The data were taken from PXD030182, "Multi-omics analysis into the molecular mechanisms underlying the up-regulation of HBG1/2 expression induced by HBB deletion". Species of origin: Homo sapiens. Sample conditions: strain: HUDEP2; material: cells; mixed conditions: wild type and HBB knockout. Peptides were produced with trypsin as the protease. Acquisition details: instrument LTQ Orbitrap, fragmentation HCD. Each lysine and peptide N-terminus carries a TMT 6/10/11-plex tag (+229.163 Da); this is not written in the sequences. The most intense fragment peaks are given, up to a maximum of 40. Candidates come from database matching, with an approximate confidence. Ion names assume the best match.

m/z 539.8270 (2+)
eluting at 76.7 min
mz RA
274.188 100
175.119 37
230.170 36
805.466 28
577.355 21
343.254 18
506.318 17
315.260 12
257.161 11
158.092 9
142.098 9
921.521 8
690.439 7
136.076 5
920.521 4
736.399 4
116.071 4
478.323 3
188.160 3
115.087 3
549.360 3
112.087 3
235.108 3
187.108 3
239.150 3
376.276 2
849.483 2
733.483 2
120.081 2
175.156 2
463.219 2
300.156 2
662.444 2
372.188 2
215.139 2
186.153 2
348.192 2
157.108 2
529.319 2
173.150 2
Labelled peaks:
ion	m/z
R-17 immonium	112.087
Y immonium	136.076
y1-18	157.108
y1-17	158.092
y1	175.119
tag ion	230.170
internal YA	235.108
y2-17	257.161
y2	274.188
internal ALD	300.156
a1	315.260
b1	343.254
internal YAL	348.192
y3-17	372.188
internal YALD	463.219
a2	478.323
b2	506.318
a3	549.360
b3	577.355
a4	662.444
b4	690.439
y6	736.399
b5	805.466
Peptide call: LYALDVR, 99%
PTMs: only the fixed ones
Formula: C47[13C]4H84N11[15N]O13
Mass error: +0.8 ppm
Matched intensity: 86%
Bonds covered: 6 of 6
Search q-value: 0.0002
Protein: Pre-mRNA cleavage complex 2 protein Pcf11 (PCF11, O94913)
Residues: 131-137
Neutral mass: 1077.639 Da